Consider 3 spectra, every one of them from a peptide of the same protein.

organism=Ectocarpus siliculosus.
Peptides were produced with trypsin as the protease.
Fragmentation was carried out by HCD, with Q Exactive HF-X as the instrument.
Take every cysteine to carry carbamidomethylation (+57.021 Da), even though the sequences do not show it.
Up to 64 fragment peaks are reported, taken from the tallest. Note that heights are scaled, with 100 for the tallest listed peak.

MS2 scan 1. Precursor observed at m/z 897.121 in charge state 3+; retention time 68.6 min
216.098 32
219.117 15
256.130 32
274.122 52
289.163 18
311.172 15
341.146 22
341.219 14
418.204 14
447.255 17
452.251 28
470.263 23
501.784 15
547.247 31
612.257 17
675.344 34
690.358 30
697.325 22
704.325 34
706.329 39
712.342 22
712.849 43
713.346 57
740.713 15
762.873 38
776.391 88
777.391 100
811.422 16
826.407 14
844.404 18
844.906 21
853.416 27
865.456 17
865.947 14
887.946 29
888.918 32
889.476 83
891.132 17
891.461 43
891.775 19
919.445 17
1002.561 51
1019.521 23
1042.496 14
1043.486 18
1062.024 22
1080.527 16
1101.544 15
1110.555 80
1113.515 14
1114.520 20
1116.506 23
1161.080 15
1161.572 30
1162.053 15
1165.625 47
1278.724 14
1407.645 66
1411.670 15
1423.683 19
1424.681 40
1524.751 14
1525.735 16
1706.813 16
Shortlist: {"PGTITPHNTFESELYILTKEEGGR": "secure"}
Identified fragments: 776.391: y7 | 889.476: y8 | 1110.555: y19^2+ | 1002.561: y9 | 1165.625: y10 | 706.329: b13^2+ | 762.873: b14^2+ | 675.344: y6 | 256.130: b3 | 216.098: internal NT | 547.247: y5 | 1161.572: y20^2+ isotope | 452.251: b5-H2O | 470.263: b5 | 1062.024: y18^2+ | 697.325: b13-H2O^2+ | 844.906: b15^2+ isotope | 844.404: b15^2+ | 289.163: y3 | 501.784: y9^2+ | 1101.544: y19-H2O^2+ | 1161.080: y20^2+ | 418.204: y4 | 1524.751: b14

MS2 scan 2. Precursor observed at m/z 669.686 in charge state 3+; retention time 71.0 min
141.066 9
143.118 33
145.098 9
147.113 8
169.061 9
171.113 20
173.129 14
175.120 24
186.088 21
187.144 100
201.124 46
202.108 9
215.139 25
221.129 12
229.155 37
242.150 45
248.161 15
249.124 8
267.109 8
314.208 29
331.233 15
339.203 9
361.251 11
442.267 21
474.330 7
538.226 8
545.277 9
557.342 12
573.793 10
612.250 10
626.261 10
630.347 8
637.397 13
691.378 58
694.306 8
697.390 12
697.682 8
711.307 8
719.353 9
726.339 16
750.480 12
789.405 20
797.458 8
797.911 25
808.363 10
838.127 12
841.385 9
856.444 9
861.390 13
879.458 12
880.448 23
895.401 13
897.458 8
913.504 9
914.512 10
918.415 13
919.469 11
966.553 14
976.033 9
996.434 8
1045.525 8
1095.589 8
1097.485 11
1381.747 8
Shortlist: {"TITPHNTFESELYILTK": "secure"}
Identified fragments: 187.144: a2 | 229.155: y4-NH3^2+ | 215.139: b2 | 797.911: y13^2+ | 880.448: b15^2+ | 789.405: y13-NH3^2+ | 248.161: y2 | 966.553: y8 | 637.397: y5 | 750.480: y6 | 361.251: y3 | 1095.589: y9 | 147.113: y1 | 474.330: y4

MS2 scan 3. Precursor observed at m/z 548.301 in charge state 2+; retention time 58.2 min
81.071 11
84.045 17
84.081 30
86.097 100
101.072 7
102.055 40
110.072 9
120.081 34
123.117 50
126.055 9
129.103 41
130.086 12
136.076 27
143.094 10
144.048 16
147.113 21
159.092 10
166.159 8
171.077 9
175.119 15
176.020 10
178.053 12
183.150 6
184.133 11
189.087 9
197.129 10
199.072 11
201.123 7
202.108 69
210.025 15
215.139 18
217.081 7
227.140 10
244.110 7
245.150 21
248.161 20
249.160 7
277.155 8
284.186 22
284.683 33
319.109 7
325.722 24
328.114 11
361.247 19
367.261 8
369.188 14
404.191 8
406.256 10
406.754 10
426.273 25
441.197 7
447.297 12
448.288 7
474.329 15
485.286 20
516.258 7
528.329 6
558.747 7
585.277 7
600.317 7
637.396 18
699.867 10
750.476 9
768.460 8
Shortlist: {"ESELYILTK": "secure"}
Identified fragments: 86.097: immonium L/I | 129.103: y1-H2O | 102.055: a1 | 84.081: immonium K-NH3 | 136.076: immonium Y | 147.113: y1 | 248.161: y2 | 361.247: y3 | 637.396: y5 | 84.045: immonium E-H2O | 474.329: y4 | 130.086: y1-NH3 | 328.114: b3-H2O | 199.072: b2-H2O | 189.087: a2 | 750.476: y6 | 217.081: b2 | 441.197: b4-H2O

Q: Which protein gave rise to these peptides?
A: Elongation factor Tu, chloroplastic (tufA, D1J725).

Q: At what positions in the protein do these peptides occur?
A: PGTITPHNTFESELYILTKEEGGR (306-329), TITPHNTFESELYILTK (308-324), ESELYILTK (316-324).

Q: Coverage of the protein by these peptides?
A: In residues: 24 of 409, or 6%.